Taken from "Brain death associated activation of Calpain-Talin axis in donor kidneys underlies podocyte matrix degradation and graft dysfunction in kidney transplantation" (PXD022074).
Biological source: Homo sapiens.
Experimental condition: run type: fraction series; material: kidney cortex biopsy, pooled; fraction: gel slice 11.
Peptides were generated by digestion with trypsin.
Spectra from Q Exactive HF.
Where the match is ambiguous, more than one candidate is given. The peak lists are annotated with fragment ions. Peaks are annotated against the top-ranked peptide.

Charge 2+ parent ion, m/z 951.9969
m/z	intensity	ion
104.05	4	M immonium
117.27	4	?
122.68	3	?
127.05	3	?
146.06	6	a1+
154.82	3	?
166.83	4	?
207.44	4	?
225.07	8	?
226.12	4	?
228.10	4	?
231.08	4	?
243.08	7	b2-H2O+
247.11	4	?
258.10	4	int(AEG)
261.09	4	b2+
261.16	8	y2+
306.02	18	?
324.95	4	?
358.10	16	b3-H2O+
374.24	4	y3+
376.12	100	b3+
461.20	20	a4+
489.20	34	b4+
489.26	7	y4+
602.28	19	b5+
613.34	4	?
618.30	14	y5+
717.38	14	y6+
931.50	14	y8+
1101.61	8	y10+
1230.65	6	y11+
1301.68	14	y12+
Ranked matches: {"(+26)-M(ox)SDILAEGITIVEDINK": "90%"}
Modified residues: an acetaldehyde adduct on the N-terminus and oxidation on M1
Precursor mass error: +7.2 ppm
Backbone bonds with an ion: 12 of 16
Species: Homo sapiens
Observed mass: 1901.979 Da
Residues whose order the peaks leave open: M1-S2, G8-I9, T10-I11, N16-K17